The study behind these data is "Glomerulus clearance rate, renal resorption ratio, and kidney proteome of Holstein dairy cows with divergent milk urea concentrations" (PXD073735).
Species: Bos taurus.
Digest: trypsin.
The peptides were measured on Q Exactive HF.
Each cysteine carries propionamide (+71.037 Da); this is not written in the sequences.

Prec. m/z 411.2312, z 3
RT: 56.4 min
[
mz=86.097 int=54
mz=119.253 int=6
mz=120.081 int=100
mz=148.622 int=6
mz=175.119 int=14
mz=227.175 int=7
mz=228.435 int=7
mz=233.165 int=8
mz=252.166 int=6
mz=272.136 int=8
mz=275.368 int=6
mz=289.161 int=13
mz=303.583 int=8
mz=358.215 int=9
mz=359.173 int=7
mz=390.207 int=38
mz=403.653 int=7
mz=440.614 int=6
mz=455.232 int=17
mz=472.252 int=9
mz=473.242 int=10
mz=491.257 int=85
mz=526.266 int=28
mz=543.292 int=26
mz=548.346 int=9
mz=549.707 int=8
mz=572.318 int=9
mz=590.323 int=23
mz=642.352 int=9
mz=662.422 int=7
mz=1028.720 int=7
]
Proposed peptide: NPFLAVVTTNR (prob. 0.99)
Monoisotopic mass: 1230.6721 Da | Mass error: -0.2 ppm | Share of listed intensity explained: 81% | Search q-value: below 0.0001
Interpreted peaks:
[
mz=86.097 int=54 "immonium L/I"
mz=119.253 int=6 "?"
mz=120.081 int=100 "immonium F"
mz=148.622 int=6 "?"
mz=175.119 int=14 "y1+"
mz=227.175 int=7 "?"
mz=228.435 int=7 "?"
mz=233.165 int=8 "?"
mz=252.166 int=6 "?"
mz=272.136 int=8 "y2-NH3+"
mz=275.368 int=6 "?"
mz=289.161 int=13 "y2+"
mz=303.583 int=8 "?"
mz=358.215 int=9 "?"
mz=359.173 int=7 "b3+"
mz=390.207 int=38 "y3+"
mz=403.653 int=7 "?"
mz=440.614 int=6 "?"
mz=455.232 int=17 "b4-NH3+"
mz=472.252 int=9 "b4+"
mz=473.242 int=10 "y4-H2O+"
mz=491.257 int=85 "y4+"
mz=526.266 int=28 "b5-NH3+"
mz=543.292 int=26 "b5+"
mz=548.346 int=9 "?"
mz=549.707 int=8 "?"
mz=572.318 int=9 "y5-H2O+"
mz=590.323 int=23 "y5+"
mz=642.352 int=9 "b6+"
mz=662.422 int=7 "?"
mz=1028.720 int=7 "?"
]